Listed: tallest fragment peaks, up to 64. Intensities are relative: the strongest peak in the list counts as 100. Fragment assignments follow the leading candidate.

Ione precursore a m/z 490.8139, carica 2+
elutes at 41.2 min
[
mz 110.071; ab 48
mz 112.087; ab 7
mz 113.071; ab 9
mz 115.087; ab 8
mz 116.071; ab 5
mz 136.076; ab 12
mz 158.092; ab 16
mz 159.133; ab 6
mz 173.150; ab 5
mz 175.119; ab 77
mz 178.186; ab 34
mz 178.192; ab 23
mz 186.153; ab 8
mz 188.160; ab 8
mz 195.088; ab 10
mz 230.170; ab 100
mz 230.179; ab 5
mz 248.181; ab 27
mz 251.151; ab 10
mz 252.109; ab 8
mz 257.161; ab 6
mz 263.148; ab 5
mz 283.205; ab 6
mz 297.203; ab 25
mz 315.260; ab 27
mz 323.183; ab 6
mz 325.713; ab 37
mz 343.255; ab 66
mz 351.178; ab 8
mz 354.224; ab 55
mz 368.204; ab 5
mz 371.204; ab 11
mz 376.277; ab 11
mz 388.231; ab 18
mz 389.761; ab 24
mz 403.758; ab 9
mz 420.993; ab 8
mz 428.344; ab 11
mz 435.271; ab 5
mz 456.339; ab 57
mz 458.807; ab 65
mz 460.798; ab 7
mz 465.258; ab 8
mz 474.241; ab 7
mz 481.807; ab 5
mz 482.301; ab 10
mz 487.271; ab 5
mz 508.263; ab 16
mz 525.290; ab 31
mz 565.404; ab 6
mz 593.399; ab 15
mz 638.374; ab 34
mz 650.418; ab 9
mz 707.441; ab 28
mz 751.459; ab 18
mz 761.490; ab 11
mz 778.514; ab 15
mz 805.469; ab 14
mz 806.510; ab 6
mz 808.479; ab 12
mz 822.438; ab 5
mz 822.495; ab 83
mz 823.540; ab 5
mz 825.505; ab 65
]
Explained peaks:
| m/z | ion |
|---|---|
| 175.12 | y1 +R |
| 388.23 | y4 +GGV |
| 525.29 | y5 +H |
| 263.15 | y5(2+) |
| 638.37 | y6 +I |
| 343.26 | b1 +[TMT6plex]-L |
| 456.34 | b2 +I |
| 593.40 | b3 +H |
| 650.42 | b4 +G |
| 325.71 | b4(2+) |
| 707.44 | b5 +G |
| 354.22 | b5(2+) |
| 806.51 | b6 +V |
| 403.76 | b6(2+) |
| 158.09 | y1-NH3 |
| 257.16 | y2-NH3 |
| 371.20 | y4-NH3 |
| 508.26 | y5-NH3 |
| 315.26 | a1 |
| 428.34 | a2 |
| 565.40 | a3 |
| 778.51 | a6 |
| 481.81 | prec-H2O(2+) |
| 482.30 | prec-NH3(2+) |
| 195.09 | int HG |
| 251.15 | int IH |
| 252.11 | int HGG |
| 351.18 | int HGGV |
| 110.07 | imm H |
| 112.09 | imm R-NH3 |
| 230.17 | cleaved tag |
Best candidate: [TMT6plex]-LIHGGVR
Certainty: almost certain
Elemental formula: C41[13C]4H78N13[15N]O10 | Calculated mass: 979.6130 Da | Error: +0.3 ppm | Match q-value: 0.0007 | Protein: Glycerol-3-phosphate dehydrogenase, mitochondrial (GPD2, P43304) | Residues: 114-120 | Taxon: Homo sapiens

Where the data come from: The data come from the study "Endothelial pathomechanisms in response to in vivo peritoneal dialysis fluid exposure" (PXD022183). Sample origin: Homo sapiens. The peptides result from digestion with trypsin. Instrument: Q Exactive, HCD.